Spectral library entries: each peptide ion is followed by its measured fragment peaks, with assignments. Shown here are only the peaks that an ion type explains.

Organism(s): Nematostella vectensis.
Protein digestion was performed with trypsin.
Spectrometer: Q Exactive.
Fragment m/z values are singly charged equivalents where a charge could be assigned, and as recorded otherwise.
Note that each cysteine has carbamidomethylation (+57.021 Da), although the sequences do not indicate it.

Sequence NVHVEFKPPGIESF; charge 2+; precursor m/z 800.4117
120.081	21	F immonium
166.086	12	y1
186.124	20	a2
201.123	7	internal VE-CO
209.140	31	internal VH-CO
229.118	6	internal VE
237.135	37	internal VH
253.118	8	y2
333.166	25	b3-H2O
351.177	61	b3
450.248	17	b4
494.262	10	internal PPGIE
579.287	15	b5
609.831	6	b11(2+)
649.320	10	y6
726.363	10	b6
728.360	5	y7-H2O
746.371	100	y7
854.446	6	b7
874.464	16	y8
1021.535	12	y9
1150.583	31	y10
1249.648	23	y11
1347.707	11	b12
1386.704	75	y12
Estimated probability: 0.99

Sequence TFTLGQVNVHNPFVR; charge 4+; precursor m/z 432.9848
120.081	40	F immonium
158.094	4	y1-NH3
175.119	19	y1
186.087	12	internal GQ
186.123	15	internal VN-CO
187.144	26	internal TL-CO
214.118	13	internal VN
215.139	10	internal TL
221.128	45	a2
231.113	4	b2-H2O
237.135	7	internal VH
249.123	24	b2
252.109	15	internal HN
274.187	14	y2
332.161	29	b3-H2O
344.196	4	internal PFV
350.172	34	b3
421.255	9	y3
445.244	11	b4-H2O
463.257	4	b4
465.219	7	internal NVHN
501.281	5	y4-NH3
502.267	8	b5-H2O
518.308	73	y4
615.323	6	y5-NH3
630.320	6	b6-H2O
632.350	64	y5
633.836	7	y11(2+)
769.409	100	y6
868.479	22	y7
965.495	13	y8-NH3
982.521	39	y8
1081.589	28	y9
1192.624	15	y10-NH3
1249.644	9	y11-NH3
Estimated probability: 0.99

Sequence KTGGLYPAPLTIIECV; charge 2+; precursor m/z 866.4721
133.043	23	C(cam) immonium
136.076	53	Y immonium
216.098	18	internal TGG
228.134	13	internal GGL
260.105	19	y2-H2O
278.117	100	y2
294.184	17	internal PLT-H2O
312.190	9	internal PLT
389.147	13	y3-H2O
403.163	10	internal IEC
407.159	13	y3
457.277	17	b5
620.342	33	b6
788.429	39	b8
1081.606	38	b11-H2O
1099.615	58	b11
1194.691	27	b12-H2O
1212.702	51	b12
1325.782	33	b13
1454.819	33	b14
Estimated probability: 0.99